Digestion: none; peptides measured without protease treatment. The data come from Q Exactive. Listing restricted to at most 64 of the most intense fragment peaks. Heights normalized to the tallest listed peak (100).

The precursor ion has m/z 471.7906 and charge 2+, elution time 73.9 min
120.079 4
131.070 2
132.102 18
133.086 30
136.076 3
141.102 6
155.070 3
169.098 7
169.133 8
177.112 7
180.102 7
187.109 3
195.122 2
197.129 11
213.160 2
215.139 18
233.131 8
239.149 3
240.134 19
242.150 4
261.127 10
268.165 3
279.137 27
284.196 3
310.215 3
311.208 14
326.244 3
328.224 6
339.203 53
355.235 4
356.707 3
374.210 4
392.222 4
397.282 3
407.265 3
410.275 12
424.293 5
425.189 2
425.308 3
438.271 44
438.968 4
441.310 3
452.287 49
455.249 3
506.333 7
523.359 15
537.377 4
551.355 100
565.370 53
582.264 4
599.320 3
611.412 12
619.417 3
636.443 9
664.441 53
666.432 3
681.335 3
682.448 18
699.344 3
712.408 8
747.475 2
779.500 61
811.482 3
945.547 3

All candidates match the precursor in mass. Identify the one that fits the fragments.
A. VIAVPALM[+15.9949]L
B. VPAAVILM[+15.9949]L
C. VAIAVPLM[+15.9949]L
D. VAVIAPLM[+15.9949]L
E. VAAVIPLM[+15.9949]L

B

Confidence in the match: near certain
Explained peaks: 551.355 -> b6, 779.500 -> y8-CH4SO, 339.203 -> b4, 565.370 -> int PAAVIL, 664.441 -> b7, 452.287 -> int PAAVI, 438.271 -> b5, 279.137 -> y2, 240.134 -> int PAA, 215.139 -> y2-CH4SO, 132.102 -> y1, 682.448 -> y7-CH4SO, 523.359 -> a6, 311.208 -> a4, 611.412 -> y6-CH4SO, 410.275 -> a5, 197.129 -> b2, 261.127 -> y2-H2O, 636.443 -> a7, 169.133 -> a2, 169.098 -> int PA, 141.102 -> int PA-CO, 328.224 -> y3-CH4SO, 392.222 -> y3, 374.210 -> y3-H2O, 242.150 -> int AAV, 355.235 -> int AAVI, 268.165 -> b3, 284.196 -> int AVI, 397.282 -> int AVIL, 326.244 -> int VIL, 441.310 -> y4-CH4SO, 811.482 -> b8, 747.475 -> b8-CH4SO, 213.160 -> int VI